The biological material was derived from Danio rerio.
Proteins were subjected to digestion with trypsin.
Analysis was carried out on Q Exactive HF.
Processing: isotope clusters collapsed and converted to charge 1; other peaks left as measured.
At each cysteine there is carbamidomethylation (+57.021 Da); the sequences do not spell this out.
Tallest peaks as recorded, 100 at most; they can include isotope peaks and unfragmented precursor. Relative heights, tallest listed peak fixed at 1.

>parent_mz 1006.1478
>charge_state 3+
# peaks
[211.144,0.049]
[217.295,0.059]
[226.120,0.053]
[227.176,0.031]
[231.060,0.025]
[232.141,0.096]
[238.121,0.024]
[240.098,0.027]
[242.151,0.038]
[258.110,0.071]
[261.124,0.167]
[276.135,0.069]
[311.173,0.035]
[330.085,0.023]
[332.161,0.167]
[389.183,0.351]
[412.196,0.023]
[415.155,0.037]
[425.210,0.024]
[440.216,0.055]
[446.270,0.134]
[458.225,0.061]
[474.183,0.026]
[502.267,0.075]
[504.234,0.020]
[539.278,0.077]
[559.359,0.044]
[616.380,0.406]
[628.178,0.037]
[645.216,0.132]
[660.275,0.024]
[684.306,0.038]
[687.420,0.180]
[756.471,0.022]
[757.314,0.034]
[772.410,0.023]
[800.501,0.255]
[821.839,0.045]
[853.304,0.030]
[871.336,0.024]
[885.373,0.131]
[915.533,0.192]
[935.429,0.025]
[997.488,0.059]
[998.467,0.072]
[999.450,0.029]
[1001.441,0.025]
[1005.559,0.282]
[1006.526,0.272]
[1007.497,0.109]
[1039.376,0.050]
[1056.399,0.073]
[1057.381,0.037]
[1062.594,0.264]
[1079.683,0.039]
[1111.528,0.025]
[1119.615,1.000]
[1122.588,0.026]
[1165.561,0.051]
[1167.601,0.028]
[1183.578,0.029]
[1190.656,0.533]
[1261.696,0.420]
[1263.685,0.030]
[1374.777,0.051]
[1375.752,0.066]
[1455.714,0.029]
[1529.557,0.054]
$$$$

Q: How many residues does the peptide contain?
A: 28 residues long.

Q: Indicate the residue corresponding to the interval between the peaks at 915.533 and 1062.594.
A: Subtraction gives 147.061, which matches the residue mass of phenylalanine (F) (147.068).

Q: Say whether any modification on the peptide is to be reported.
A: No, nothing to report.

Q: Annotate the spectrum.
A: 232.14 [y2], 446.27 [y4], 559.36 [y5], 616.38 [y6], 687.42 [y7], 800.50 [y8], 915.53 [y9], 1062.59 [y10], 1119.62 [y11], 1190.66 [y12], 1261.70 [y13], 1374.78 [y14], 231.06 [b2], 645.22 [b6], 1056.40 [b9], 1529.56 [b13], 628.18 [b6-NH3], 853.30 [b8-NH3], 1039.38 [b9-NH3], 226.12 [internal PQ], 227.18 [internal LL], 240.10 [internal EQ-H2O], 242.15 [internal QL], 258.11 [internal EQ], 276.14 [internal AGF], 412.20 [internal PQW], 415.16 [internal DANN], 474.18 [internal SEEQ], 757.31 [internal PQWSEE]

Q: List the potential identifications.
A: DDANNDPQWSEEQLLAAGFDLAGLTIGR - very high